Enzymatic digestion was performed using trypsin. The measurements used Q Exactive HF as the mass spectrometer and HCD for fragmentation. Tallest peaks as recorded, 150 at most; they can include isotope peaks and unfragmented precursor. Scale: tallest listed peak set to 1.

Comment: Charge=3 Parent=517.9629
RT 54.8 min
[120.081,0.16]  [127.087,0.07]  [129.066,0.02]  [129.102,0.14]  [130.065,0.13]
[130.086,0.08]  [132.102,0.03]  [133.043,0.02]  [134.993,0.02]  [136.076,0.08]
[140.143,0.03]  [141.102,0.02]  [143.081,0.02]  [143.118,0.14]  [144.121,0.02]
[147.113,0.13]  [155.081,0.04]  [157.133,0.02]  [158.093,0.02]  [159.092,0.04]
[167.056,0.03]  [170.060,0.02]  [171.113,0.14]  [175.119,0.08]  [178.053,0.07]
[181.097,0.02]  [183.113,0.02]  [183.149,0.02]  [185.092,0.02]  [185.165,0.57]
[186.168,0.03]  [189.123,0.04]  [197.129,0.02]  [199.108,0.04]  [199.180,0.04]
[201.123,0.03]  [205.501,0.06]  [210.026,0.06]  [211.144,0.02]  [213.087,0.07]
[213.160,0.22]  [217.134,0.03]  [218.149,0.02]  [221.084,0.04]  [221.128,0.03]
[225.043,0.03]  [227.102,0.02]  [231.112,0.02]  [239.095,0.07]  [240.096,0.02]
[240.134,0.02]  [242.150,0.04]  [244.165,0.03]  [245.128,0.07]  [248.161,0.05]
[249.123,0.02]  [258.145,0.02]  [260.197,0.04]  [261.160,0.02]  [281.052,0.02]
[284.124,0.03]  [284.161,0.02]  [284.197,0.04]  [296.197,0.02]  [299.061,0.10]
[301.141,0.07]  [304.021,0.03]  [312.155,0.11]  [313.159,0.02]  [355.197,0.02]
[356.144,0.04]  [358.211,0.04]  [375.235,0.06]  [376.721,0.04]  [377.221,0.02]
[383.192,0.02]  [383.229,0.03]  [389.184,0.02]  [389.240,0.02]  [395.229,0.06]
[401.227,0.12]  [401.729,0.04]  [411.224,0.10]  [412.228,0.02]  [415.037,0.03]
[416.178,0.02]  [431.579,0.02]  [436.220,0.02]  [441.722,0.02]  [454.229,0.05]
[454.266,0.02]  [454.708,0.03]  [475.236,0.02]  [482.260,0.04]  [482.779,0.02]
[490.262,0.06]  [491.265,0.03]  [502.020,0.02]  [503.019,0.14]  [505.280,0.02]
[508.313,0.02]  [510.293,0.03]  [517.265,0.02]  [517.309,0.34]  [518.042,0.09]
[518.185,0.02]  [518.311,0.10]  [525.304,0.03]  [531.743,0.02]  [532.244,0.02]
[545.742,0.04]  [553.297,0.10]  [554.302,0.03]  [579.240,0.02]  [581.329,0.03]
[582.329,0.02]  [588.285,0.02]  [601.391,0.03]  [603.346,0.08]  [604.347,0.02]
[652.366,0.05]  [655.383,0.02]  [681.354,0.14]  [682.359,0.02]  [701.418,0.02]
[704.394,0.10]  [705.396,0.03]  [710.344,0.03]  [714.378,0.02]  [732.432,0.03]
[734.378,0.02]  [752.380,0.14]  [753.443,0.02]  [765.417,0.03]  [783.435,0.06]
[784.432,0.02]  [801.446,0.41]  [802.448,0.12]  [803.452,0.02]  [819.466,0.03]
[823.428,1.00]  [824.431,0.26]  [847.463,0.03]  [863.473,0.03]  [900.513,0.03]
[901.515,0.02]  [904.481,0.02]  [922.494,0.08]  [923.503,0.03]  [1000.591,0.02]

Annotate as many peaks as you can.
143.118 (a2), 144.121 (a2 13C), 158.093 (y1-NH3), 171.113 (b2), 175.119 (y1), 240.134 (int(AAP)), 242.150 (b3), 284.124 (int(APD)), 296.197 (int(VVP)), 312.155 (int(PDV)), 313.159 (int(PDV) 13C), 358.211 (y3-NH3), 375.235 (y3), 383.192 (int(APDV)), 401.227 (y7++), 401.729 (y7++ 13C), 411.224 (int(PDVV)), 412.228 (int(PDVV) 13C), 436.220 (b5-H2O), 454.229 (b5), 490.262 (y4), 491.265 (y4 13C), 510.293 (int(PDVVV)), 525.304 (a6), 553.297 (b6), 554.302 (b6 13C), 603.346 (y5), 604.347 (y5 13C), 652.366 (b7), 704.394 (y6), 705.396 (y6 13C), 783.435 (y7-H2O), 784.432 (y7-H2O 13C), 801.446 (y7), 802.448 (y7 13C), 803.452 (y7 13C2), 900.513 (y8), 901.515 (y8 13C)

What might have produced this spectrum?
VAAPDVVVPTLDTVR [0.99]